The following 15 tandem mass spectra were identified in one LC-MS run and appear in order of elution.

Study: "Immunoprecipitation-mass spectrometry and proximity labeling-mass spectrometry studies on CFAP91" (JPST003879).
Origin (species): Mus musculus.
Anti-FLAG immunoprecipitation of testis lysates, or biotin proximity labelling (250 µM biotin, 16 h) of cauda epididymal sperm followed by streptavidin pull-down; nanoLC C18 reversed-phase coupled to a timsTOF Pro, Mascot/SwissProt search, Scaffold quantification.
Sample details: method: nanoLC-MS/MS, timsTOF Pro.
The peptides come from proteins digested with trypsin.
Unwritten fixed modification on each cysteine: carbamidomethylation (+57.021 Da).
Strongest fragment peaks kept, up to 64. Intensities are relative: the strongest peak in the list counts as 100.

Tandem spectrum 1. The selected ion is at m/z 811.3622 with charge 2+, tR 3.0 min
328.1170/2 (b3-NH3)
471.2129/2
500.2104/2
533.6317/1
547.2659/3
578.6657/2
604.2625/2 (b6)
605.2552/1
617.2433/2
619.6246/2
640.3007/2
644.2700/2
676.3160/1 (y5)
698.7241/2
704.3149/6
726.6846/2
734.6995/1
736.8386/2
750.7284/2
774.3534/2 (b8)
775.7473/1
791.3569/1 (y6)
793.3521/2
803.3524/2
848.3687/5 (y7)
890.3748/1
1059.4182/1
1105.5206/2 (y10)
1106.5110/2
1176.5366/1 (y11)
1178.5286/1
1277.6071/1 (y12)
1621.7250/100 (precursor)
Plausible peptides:
- NTETASGIGDEDREK | 90%

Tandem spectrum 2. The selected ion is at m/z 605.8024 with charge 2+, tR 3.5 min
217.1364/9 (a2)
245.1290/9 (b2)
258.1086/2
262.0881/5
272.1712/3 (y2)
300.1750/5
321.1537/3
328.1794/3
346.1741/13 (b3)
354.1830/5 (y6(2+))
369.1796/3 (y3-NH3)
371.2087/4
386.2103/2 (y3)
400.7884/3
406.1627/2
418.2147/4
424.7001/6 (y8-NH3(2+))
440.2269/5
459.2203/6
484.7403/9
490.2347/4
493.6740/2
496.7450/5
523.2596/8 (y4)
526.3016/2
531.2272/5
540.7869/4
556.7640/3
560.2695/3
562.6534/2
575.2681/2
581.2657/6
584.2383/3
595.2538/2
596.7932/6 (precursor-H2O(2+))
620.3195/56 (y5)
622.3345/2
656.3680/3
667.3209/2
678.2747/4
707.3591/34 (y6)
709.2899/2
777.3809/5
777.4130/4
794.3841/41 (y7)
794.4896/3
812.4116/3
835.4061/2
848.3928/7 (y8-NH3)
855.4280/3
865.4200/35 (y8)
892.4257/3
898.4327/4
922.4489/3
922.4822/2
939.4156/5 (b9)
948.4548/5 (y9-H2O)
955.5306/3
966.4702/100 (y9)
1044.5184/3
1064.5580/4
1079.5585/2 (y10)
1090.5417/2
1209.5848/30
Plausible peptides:
- MITASSPHNPR | 99%

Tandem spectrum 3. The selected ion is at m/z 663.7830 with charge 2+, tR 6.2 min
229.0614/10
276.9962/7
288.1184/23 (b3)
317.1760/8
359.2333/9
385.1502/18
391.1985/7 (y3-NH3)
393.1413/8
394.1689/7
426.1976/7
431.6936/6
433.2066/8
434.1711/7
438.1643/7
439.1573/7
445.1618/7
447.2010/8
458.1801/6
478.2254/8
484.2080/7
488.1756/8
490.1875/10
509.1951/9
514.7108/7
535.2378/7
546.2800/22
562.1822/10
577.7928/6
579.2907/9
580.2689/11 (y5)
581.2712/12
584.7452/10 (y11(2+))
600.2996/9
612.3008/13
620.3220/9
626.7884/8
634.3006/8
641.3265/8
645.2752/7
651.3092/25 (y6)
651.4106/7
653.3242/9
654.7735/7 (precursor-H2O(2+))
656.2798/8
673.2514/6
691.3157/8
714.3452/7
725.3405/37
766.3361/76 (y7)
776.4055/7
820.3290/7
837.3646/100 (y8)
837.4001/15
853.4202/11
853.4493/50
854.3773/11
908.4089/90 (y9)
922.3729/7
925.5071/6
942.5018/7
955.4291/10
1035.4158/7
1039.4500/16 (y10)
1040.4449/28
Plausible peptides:
- SAEMAADAGDNFK | 99%

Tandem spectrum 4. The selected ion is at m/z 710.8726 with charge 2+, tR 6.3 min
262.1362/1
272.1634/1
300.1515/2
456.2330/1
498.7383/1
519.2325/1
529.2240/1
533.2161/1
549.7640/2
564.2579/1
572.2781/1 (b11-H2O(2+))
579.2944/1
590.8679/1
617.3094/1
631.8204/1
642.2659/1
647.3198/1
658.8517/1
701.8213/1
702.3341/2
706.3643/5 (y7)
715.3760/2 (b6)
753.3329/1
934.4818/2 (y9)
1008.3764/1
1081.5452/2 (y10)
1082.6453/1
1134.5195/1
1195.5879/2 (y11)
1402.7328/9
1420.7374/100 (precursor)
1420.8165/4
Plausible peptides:
- KPNFEVGSSSQLK | 90%

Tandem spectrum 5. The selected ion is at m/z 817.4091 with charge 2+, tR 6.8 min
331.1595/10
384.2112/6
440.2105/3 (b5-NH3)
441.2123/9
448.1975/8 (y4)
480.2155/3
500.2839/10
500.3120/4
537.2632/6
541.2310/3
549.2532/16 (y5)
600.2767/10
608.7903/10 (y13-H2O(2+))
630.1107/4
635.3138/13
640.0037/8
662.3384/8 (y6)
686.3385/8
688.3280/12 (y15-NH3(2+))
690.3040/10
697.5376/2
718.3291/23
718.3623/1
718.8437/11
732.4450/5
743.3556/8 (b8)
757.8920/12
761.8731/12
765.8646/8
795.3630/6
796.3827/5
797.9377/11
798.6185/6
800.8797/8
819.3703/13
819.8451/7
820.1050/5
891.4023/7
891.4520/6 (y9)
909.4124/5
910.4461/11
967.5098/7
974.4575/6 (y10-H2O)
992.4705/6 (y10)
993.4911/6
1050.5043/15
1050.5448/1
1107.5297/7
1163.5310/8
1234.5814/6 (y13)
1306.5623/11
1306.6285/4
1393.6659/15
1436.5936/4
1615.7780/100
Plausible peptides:
- QLSAGANTSAALTEDGK | 90%

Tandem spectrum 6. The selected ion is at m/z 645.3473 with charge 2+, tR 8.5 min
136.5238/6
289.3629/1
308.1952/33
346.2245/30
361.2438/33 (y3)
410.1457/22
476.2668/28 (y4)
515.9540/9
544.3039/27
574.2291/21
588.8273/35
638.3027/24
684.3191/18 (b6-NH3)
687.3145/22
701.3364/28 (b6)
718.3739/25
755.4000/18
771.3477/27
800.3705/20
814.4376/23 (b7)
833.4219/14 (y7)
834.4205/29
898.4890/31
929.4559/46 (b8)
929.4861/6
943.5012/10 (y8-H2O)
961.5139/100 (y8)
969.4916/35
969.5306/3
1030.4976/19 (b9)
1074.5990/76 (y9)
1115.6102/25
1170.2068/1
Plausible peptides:
- SQLKDELDTLK | 99%

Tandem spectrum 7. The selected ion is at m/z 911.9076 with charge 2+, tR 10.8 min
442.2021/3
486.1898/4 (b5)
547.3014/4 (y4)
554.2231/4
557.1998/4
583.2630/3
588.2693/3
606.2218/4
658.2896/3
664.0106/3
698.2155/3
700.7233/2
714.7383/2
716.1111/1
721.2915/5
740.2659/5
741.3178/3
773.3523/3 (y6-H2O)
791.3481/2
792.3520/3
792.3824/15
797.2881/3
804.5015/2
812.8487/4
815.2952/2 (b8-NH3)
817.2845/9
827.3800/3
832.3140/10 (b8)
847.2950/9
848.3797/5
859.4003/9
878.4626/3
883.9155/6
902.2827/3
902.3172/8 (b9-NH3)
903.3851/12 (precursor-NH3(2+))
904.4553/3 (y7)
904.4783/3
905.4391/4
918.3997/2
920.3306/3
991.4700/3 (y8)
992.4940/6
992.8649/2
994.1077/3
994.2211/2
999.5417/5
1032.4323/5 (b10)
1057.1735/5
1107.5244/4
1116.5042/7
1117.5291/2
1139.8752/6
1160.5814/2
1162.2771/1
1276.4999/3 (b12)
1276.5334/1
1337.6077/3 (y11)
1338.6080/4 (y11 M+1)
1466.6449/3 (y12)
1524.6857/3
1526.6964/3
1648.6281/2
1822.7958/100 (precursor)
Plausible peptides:
- GNQGESCVSLEDVCLR | 90%

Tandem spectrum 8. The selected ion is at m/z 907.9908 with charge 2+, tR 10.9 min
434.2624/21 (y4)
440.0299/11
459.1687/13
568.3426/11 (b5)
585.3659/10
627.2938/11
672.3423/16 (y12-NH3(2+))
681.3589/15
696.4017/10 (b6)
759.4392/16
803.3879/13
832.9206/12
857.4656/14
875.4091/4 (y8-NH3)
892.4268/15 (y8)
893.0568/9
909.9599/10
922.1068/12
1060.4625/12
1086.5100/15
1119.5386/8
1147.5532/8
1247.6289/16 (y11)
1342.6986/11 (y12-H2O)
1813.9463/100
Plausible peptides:
- INNIIQNINNTESTVK | 90%

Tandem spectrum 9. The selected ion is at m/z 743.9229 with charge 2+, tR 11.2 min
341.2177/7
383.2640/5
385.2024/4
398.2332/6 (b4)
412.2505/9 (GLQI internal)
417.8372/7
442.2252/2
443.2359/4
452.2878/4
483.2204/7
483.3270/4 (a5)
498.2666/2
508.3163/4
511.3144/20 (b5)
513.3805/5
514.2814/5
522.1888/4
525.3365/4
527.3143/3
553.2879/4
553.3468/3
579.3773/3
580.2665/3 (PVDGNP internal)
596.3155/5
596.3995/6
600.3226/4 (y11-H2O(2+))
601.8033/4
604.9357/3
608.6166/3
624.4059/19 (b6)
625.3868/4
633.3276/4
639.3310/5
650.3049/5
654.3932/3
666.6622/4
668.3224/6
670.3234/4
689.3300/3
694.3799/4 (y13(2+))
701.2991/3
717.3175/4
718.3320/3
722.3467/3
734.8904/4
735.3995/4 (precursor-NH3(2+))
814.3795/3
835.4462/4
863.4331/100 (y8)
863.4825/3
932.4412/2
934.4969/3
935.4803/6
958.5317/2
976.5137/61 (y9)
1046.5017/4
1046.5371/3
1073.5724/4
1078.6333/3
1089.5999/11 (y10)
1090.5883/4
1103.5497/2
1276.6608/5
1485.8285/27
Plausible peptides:
- VGLQILPVDGNPHK | 90%

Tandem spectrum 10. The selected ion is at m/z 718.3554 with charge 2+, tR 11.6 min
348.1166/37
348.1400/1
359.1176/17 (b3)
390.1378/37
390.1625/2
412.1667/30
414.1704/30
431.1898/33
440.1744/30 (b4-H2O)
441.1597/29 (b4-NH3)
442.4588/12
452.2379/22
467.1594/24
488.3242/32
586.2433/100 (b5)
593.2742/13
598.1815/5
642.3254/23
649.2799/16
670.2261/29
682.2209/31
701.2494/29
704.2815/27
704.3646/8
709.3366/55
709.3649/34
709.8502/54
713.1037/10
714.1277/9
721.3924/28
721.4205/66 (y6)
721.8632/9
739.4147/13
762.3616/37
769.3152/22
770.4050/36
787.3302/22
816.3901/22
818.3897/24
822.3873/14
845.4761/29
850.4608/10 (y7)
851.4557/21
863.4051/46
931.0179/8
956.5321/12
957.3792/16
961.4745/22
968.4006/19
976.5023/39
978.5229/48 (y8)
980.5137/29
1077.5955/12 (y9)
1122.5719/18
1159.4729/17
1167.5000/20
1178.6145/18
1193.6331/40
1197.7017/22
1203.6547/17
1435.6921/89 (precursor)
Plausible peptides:
- QDDVQEAYNLIK | 90%

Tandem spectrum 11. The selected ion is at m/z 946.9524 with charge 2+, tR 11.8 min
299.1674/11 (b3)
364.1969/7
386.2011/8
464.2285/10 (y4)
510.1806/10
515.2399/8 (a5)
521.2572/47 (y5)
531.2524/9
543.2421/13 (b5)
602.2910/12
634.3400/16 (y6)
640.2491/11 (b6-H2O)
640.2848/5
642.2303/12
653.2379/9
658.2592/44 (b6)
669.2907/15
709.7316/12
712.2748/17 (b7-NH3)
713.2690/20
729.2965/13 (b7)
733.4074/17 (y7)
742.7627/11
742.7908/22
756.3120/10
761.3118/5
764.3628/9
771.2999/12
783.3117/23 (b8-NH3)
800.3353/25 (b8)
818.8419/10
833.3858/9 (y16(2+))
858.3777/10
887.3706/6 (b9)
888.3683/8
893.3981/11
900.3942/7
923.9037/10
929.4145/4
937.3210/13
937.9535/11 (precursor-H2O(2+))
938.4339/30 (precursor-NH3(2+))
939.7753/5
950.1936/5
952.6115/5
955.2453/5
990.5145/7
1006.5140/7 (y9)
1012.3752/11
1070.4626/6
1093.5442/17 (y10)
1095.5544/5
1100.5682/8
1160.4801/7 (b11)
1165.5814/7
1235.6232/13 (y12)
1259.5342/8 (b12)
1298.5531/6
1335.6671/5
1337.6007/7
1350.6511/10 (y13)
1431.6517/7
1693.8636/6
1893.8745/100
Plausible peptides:
- NLADEDAASCLVLGTESK | 99%

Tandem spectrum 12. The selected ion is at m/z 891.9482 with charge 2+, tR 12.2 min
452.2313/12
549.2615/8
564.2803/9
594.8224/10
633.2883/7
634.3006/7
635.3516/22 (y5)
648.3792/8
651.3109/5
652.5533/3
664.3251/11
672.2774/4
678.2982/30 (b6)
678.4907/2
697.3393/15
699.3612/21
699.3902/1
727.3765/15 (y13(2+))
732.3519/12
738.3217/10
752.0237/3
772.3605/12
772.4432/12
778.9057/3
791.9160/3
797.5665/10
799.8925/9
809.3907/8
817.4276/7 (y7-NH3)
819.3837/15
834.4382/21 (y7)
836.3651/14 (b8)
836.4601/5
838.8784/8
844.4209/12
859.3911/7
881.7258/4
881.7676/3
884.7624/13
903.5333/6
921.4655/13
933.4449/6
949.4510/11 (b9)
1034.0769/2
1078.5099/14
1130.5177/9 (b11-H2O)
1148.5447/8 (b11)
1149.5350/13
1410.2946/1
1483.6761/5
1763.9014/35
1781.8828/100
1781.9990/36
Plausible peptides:
- SIEGQYGTLQAYVTPR | 90%

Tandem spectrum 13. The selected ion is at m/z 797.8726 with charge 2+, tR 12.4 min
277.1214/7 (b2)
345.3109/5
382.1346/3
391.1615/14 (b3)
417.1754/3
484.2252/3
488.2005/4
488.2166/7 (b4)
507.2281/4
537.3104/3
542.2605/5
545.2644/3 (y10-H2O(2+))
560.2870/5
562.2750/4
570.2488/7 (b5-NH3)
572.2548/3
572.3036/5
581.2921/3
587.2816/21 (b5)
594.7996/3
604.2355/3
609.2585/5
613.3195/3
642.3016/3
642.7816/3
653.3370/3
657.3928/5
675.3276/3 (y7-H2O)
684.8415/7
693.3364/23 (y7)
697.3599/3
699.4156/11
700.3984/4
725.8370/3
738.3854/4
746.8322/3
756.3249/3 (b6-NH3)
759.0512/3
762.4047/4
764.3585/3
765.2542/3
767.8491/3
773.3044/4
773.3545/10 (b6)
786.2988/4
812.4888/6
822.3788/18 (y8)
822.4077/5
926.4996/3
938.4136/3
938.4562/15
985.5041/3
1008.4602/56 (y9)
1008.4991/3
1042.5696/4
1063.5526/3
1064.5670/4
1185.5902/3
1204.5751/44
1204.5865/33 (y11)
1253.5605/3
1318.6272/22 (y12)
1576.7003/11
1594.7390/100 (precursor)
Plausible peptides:
- FENPVWESVSDSAK | 90%

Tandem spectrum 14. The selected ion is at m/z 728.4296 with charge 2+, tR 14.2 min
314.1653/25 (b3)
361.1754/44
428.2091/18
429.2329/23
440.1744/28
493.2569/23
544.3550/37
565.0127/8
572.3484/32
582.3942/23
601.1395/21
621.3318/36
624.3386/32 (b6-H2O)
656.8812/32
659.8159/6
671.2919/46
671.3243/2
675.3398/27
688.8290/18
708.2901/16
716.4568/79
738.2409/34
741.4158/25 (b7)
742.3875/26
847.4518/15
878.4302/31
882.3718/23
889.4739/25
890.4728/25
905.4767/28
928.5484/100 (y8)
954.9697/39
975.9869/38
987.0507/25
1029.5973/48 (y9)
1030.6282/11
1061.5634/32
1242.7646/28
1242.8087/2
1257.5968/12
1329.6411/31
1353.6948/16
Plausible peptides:
- DVVLTNVTVVQLR | 90%

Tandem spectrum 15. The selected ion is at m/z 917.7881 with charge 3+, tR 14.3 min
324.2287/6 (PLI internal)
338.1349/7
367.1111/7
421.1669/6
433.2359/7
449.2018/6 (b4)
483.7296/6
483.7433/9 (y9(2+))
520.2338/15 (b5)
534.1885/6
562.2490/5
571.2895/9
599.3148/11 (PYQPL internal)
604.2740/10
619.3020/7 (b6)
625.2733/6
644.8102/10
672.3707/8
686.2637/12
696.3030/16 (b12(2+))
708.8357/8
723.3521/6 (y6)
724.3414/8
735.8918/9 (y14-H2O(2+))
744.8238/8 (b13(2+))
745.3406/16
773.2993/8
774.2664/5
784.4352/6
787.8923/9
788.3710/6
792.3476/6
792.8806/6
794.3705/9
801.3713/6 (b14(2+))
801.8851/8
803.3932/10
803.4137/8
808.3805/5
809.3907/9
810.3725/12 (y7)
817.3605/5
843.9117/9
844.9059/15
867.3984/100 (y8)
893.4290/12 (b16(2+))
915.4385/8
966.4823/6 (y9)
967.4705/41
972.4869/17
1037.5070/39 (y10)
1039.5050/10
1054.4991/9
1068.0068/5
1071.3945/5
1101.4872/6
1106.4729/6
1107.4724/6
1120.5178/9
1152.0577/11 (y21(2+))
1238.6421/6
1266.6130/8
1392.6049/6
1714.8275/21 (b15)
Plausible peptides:
- DAVYAVSCHPYQPLIAVGSVCGM[Oxidation]IK | 90%